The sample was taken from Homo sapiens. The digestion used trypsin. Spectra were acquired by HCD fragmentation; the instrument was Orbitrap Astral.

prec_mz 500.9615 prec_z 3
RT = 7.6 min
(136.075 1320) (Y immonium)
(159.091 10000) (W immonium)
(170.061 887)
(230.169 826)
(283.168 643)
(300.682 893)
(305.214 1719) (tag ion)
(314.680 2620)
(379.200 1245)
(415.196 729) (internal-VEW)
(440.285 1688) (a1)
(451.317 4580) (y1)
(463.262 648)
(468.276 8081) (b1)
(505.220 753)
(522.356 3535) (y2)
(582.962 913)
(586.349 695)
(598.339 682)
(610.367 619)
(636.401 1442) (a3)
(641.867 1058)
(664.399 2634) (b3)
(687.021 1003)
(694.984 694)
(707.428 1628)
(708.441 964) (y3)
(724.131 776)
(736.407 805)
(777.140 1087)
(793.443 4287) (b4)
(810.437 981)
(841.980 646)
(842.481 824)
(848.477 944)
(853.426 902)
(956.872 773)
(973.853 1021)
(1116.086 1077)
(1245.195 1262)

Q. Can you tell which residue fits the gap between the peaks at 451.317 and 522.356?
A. The interval measures 71.039 and matches alanine (A), residue mass 71.037.

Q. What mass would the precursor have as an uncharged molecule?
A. Neutral mass = 3 × (m/z − 1.00728) = 1499.863 Da.

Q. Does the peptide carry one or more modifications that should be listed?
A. Yes, it is modified: a TMTpro tag on the N-terminus and a TMTpro tag on K7.

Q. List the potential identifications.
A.
#1 (tmtpro)-YPVEWAK(tmtpro) (prob. 0.98)